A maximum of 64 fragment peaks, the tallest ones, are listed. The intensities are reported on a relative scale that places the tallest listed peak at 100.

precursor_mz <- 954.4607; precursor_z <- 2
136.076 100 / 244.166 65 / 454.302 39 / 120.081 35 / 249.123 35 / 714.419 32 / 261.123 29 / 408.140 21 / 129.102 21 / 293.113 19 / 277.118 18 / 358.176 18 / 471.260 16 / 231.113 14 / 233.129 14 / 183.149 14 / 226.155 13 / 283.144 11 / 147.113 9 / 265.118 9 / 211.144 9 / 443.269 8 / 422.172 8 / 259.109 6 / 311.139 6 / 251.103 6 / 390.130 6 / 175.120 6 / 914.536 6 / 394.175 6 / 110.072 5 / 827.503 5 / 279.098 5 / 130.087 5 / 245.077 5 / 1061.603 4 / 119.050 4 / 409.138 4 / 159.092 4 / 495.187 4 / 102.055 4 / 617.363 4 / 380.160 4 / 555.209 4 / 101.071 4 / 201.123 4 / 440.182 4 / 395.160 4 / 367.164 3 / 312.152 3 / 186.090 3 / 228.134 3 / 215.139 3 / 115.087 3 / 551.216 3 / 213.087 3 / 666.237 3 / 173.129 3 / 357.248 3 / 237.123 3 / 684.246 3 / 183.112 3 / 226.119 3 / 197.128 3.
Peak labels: y1 +K at 147.113, y2 +P at 244.166, y3 +L at 357.248, y4 +P at 454.302, y5 +Y at 617.363, y6 +P at 714.419, y7 +I at 827.503, y8 +S at 914.536, y9 +F at 1061.603, b2 +EF at 277.118, b3 +Y at 440.182, b5 +ED at 684.246, y1-H2O at 129.102, y1-NH3 at 130.087, y2-H2O at 226.155, b2-H2O at 259.109, b3-H2O at 422.172, b4-H2O at 551.216, b5-H2O at 666.237, a1 at 102.055, a2 at 249.123, SI-CO internal at 173.129, SI-H2O internal at 183.112, IP-CO internal at 183.149, SI internal at 201.123, IP internal at 211.144, PY-CO internal at 233.129, ED internal at 245.077, DY-CO internal at 251.103, PY internal at 261.123, YE-CO internal at 265.118, DY internal at 279.098, FY-CO internal at 283.144, YE internal at 293.113, FY internal at 311.139, PYP internal at 358.176, YED-H2O internal at 390.130, YED internal at 408.140, IPYP internal at 471.260, FYED internal at 555.209, Imm-F at 120.081, Imm-Y at 136.076
Proposed peptide: EFYEDYFSIPYPLPK, 99%
Modifications: none
Chemical formula: C95H126N16O26
Calculated monoisotopic mass: 1906.9029 Da
Mass error: +2.1 ppm
Intensity explained: 86%
Bond coverage: 12 of 14
Source protein: Endoplasmic reticulum aminopeptidase 1 (ERAP1, Q9NZ08)
Protein positions: 291-305
Protein's organism: Homo sapiens
Residues whose order the peaks leave open: E1-F2, E4-D5

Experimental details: The sample was taken from Homo sapiens. Sample conditions: material: primary fibroblasts; treatment: interleukin 1-beta; extract: cytoplasmic fraction; method: Q Exactive, data-dependent, label-free. Precursors were fragmented using HCD.